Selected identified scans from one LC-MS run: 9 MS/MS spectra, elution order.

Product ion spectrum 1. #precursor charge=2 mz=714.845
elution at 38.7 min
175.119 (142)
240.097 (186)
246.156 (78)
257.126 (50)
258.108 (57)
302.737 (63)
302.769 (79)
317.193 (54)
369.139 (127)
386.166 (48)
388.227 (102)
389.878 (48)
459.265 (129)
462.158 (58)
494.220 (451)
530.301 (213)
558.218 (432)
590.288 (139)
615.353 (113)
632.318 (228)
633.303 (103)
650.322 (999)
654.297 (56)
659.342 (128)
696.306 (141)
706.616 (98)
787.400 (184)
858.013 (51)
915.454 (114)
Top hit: QQEQQQEAAAAAR
Reliability: 99%
Other contenders: none in contention
Modifications: none
Chemical formula: C56H93N21O23
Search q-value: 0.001
Source protein: GrpE protein homolog (CHLRE_14g632000v5, A0A2K3CYR7)
Precursor neutral mass: 1427.675 Da
Order not fixed by the main ion series: none
Annotated peaks: y_1 = 175.119, b_2-17 = 240.097, y_2 = 246.156, b_2 = 257.126, y_3 = 317.193, b_3-17 = 369.139, b_3 = 386.166, y_4 = 388.227, y_5 = 459.265, y_6 = 530.301, y_7 = 659.342, y_8 = 787.400, y_9 = 915.454

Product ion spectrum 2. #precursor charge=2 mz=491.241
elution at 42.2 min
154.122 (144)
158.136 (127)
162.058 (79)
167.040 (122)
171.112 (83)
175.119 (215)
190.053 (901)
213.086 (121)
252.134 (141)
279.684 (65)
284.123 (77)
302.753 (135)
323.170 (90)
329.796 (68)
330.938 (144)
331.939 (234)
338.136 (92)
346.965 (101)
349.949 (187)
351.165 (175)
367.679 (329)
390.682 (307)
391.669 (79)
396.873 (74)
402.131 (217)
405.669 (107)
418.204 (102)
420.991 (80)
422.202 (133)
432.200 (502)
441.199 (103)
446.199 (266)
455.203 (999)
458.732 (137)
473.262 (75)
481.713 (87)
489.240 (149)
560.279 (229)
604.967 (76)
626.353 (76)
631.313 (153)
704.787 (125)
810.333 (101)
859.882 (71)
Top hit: [-17.0265]-QPAAAAAAGDR
Reliability: 85%
Other contenders: none of these [15%]
Modifications: cyclisation to pyroglutamate on the N-terminus
Chemical formula: C40H64N14O15
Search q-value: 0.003
Source protein: Uncharacterized protein (CHLRE_09g400850v5, A0A2K3DCU6)
Precursor neutral mass: 980.467 Da
Order not fixed by the main ion series: Q1-A4, A8-D10
Annotated peaks: y_1 = 175.119, a_3 = 252.134, a_4 = 323.170, b_4 = 351.165, y_4 = 418.204, b_5 = 422.202, y_5 = 489.240, y_6 = 560.279, y_7 = 631.313

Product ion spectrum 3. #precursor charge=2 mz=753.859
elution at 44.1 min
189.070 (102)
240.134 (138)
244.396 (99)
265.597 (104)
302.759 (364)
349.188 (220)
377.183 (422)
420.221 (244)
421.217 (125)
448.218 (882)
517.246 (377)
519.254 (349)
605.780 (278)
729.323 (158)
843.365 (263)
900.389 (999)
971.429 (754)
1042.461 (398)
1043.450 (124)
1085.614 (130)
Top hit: QPAPAAAGGGPDGGGGGGR
Reliability: 90%
Other contenders: none in contention
Modifications: none
Chemical formula: C60H95N23O23
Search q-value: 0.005
Source protein: PPPDE domain-containing protein (CHLRE_16g662450v5, A0A2K3CTN3)
Precursor neutral mass: 1505.703 Da
Order not fixed by the main ion series: Q1-A3, P4-A5, P11-D12, G13-R19
Annotated peaks: int APA = 240.134, b_4-17 = 377.183, b_5-17 = 448.218, y_7 = 517.246, b_6-17 = 519.254, y_16^2 = 605.780, y_9 = 729.323, y_11 = 843.365, y_12 = 900.389, y_13 = 971.429, y_14 = 1042.461

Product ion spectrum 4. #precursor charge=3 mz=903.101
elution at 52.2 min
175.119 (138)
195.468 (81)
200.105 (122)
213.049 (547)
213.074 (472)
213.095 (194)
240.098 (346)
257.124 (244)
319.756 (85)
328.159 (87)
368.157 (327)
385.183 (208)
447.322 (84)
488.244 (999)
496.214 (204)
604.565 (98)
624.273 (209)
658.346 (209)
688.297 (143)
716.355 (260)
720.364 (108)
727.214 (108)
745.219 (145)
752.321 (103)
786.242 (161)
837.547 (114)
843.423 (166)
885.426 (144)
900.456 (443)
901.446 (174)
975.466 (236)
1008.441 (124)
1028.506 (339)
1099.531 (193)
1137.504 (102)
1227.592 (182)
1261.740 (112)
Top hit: QQQQQQQQQQAQQAQGGQGLPSER
Reliability: 90%
Other contenders: none in contention
Modifications: none
Chemical formula: C107H175N41O42
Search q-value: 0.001
Source protein: J domain-containing protein (CHLRE_16g694450v5, A0A2K3CSC6)
Precursor neutral mass: 2706.281 Da
Order not fixed by the main ion series: Q4-Q12, G17-Q18, G19-L20, P21-E23
Annotated peaks: y_1 = 175.119, b_2-17 = 240.098, b_2 = 257.124, int QQA = 328.159, b_3-17 = 368.157, b_3 = 385.183, y_4 = 488.244, b_4-17 = 496.214, b_5-17 = 624.273, y_6 = 658.346, b_6-17 = 752.321, y_8 = 843.423, y_9 = 900.456, b_8-17 = 1008.441, y_10 = 1028.506, y_11 = 1099.531, y_12 = 1227.592

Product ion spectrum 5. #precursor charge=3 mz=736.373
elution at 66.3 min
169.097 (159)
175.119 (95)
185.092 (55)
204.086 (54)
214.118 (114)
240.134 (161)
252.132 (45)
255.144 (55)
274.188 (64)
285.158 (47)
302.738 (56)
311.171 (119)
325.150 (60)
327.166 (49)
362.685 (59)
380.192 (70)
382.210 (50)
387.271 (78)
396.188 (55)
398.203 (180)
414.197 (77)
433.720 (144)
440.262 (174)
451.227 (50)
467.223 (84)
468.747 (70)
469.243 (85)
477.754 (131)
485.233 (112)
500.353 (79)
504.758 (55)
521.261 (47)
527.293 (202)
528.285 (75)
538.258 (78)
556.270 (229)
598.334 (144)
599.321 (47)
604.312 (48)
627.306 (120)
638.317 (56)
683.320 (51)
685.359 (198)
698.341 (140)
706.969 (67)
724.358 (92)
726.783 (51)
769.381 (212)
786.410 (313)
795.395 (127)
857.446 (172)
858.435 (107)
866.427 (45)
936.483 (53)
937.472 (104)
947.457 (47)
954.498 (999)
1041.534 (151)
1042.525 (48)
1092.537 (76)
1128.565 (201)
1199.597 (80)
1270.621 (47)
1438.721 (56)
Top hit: AAAPSSAAAAPAAASSPATSASPAPR
Reliability: 99%
Other contenders: none in contention
Modifications: none
Chemical formula: C92H151N29O34
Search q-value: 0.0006
Source protein: Peroxisome biogenesis 22-like (CHLRE_06g283150v5, A0A2K3DPS4)
Precursor neutral mass: 2206.097 Da
Order not fixed by the main ion series: P23-P25
Annotated peaks: int AP = 169.097, y_1 = 175.119, int PS = 185.092, b_3 = 214.118, int AAP = 240.134, y_2-17 = 255.144, int AAAA = 285.158, b_4 = 311.171, int AAPS = 327.166, b_5-18 = 380.192, b_5 = 398.203, int PSSAA = 414.197, y_4 = 440.262, b_6-18 = 467.223, y_10-18^2 = 468.747, y_10-17^2 = 469.243, y_10^2 = 477.754, b_6 = 485.233, y_11^2 = 521.261, y_5 = 527.293, b_7-18 = 538.258, b_7 = 556.270, y_6 = 598.334, b_8 = 627.306, y_7 = 685.359, b_9 = 698.341, b_10 = 769.381, y_8 = 786.410, y_9 = 857.446, b_11 = 866.427, y_10-18 = 936.483, b_12 = 937.472, y_10 = 954.498, y_11 = 1041.534, y_12 = 1128.565, y_13 = 1199.597, y_14 = 1270.621, y_16 = 1438.721

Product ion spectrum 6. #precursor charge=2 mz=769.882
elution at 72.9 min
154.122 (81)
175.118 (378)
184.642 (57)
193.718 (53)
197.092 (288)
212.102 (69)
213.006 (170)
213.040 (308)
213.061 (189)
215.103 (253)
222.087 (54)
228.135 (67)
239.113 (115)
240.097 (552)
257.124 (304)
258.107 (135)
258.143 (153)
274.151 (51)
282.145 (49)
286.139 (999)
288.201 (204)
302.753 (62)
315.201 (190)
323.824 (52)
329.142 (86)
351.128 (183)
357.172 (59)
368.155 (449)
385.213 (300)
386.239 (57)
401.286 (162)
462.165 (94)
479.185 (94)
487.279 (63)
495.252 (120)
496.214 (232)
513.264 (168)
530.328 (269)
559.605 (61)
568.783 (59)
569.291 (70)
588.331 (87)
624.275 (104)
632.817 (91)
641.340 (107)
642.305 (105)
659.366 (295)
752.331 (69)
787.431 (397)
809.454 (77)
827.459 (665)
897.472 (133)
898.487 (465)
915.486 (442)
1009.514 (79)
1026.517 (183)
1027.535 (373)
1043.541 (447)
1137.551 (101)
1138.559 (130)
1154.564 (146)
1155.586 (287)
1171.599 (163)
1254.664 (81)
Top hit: [-17.0265]-QQQQQQQEELLR
Reliability: 99%
Other contenders: none in contention
Modifications: cyclisation to pyroglutamate on the N-terminus
Chemical formula: C63H103N21O24
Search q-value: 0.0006
Source protein: Uncharacterized protein (CHLRE_06g300850v5, A0A2K3DQZ4)
Precursor neutral mass: 1537.749 Da
Order not fixed by the main ion series: Q1-Q2
Annotated peaks: y_1 = 175.118, a_2 = 212.102, b_2-18 = 222.087, b_2 = 240.097, int QQ = 257.124, int QE = 258.107, y_2 = 288.201, b_3-17 = 351.128, b_3 = 368.155, y_6-18^2 = 385.213, y_3 = 401.286, b_4-17 = 479.185, b_4 = 496.214, y_4 = 530.328, b_5 = 624.275, y_5 = 659.366, b_6 = 752.331, y_6 = 787.431, y_7-18 = 897.472, y_7 = 915.486, y_8-17 = 1026.517, y_8 = 1043.541, y_9-17 = 1154.564, y_9 = 1171.599

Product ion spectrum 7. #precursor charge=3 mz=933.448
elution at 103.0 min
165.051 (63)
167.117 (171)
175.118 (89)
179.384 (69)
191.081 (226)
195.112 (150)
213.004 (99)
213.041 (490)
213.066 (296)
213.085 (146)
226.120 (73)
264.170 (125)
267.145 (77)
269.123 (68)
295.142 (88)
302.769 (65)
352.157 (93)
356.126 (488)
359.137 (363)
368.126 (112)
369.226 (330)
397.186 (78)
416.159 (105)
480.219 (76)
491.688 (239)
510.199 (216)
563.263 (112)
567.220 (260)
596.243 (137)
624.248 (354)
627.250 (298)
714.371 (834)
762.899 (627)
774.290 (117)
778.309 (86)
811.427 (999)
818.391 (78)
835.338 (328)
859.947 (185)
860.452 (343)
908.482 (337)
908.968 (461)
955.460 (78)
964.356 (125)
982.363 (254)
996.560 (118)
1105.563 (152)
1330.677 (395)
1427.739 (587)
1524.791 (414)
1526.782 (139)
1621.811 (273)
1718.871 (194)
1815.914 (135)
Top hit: QPM[+15.9949]PGGGPGGMPPPPPPGASGGGGGGPPLPPR
Reliability: 90%
Other contenders: none in contention
Modifications: oxidation on M3
Chemical formula: C122H188N36O36S2
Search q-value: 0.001
Source protein: Splicing factor 3A subunit 1 (CHLRE_06g307450v5, A0A2K3DRF1)
Precursor neutral mass: 2797.322 Da
Order not fixed by the main ion series: Q1-P2, M3-M11, P17-A19, S20-L29
Annotated peaks: int PP-28 = 167.117, y_1 = 175.118, int PP = 195.112, b_2 = 226.120, int PGGG = 269.123, b_3-17 = 356.126, int M[+15.9949]PGG = 359.137, y_3 = 369.226, b_5-17 = 510.199, b_6-17 = 567.220, b_7-17 = 624.248, y_17^2 = 714.371, y_18^2 = 762.899, b_9-17 = 778.309, y_19^2 = 811.427, b_10-17 = 835.338, y_20^2 = 859.947, y_20^2 isotope = 860.452, y_21^2 = 908.482, y_13 = 1105.563, y_16 = 1330.677, y_17 = 1427.739, y_18 = 1524.791, y_20 = 1718.871, y_21 = 1815.914

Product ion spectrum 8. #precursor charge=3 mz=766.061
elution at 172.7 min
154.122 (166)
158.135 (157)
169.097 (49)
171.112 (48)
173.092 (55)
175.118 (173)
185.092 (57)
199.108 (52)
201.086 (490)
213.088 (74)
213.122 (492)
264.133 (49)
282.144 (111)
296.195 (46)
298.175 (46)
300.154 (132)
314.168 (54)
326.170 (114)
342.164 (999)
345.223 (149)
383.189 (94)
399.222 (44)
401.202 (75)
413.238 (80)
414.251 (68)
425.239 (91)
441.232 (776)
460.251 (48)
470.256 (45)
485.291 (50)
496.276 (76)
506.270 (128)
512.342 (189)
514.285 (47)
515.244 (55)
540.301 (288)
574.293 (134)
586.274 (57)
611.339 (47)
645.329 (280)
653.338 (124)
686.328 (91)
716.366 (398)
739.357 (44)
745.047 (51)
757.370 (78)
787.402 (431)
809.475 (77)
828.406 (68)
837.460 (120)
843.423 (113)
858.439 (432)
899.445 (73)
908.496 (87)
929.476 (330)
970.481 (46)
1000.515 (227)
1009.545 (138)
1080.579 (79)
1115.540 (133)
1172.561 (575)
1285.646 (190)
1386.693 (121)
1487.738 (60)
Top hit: VEGAASAAAAAAAAAAAAAAAAAAAAEGR
Reliability: 90%
Other contenders: none in contention
Modifications: none
Chemical formula: C94H158N32O35
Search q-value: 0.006
Source protein: SHSP domain-containing protein (CHLRE_14g616400v5, A0A2K3CXM3)
Precursor neutral mass: 2295.161 Da
Order not fixed by the main ion series: V1-S6, A24-G28
Annotated peaks: y_1 = 175.118, b_6 = 515.244, y_6 = 574.293, y_7 = 645.329, y_8 = 716.366, y_9 = 787.402, y_10 = 858.439, y_11 = 929.476, y_12 = 1000.515

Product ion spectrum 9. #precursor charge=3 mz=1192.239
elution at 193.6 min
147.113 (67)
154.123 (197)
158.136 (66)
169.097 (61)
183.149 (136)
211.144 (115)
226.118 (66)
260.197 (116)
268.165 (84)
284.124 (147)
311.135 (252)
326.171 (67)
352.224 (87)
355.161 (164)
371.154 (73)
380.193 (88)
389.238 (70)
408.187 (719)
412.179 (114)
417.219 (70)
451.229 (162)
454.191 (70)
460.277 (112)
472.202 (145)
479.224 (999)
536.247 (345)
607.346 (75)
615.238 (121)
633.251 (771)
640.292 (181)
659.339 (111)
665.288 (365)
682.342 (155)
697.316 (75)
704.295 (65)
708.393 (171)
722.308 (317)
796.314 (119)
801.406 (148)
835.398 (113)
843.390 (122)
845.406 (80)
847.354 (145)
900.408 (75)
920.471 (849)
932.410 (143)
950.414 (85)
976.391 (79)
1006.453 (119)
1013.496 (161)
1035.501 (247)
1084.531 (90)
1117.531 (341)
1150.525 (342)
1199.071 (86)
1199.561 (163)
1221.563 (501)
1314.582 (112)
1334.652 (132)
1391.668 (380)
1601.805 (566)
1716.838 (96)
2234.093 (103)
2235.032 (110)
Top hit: VNGGPAGEGLDPLYPGESFDPLGLADDPDTFAELK selected as M+1
Reliability: 90%
Other contenders: none in contention
Modifications: none
Chemical formula: C160H237N37O56
Precursor neutral mass: 3573.695 Da (M+1 peak)
Order not fixed by the main ion series: V1-L13, P15-F19, P21-L22, P28-D29
Annotated peaks: y_1 = 147.113, int PA = 169.097, int PL-28 = 183.149, int PL = 211.144, int GPA = 226.118, y_2 = 260.197, int PLG = 268.165, int PGE = 284.124, b_4-17 = 311.135, int LDP = 326.171, int PAGE = 355.161, int PGES = 371.154, y_3 = 389.238, b_5-17 = 408.187, y_4 = 460.277, b_6-17 = 479.224, b_7-17 = 536.247, y_5 = 607.346, int PGESFD = 633.251, b_8-17 = 665.288, y_6 = 708.393, b_9-17 = 722.308, y_15^2 = 801.406, b_10-17 = 835.398, y_8 = 920.471, b_11-17 = 950.414, y_9 = 1035.501, y_21^2 = 1117.531, y_10 = 1150.525, y_22^2 = 1199.071, y_11 = 1221.563, y_12 = 1334.652, y_13 = 1391.668, y_15 = 1601.805, y_16 = 1716.838

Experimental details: Organism(s): Chlamydomonas reinhardtii. Sample details: material: cells; extract: N-terminal peptides enriched by strong cation exchange; mix: wild type (light label) and metacaspase mutant (heavy label). Enzyme used for proteolysis: trypsin. Instrument: Q Exactive HF (fragmentation by HCD).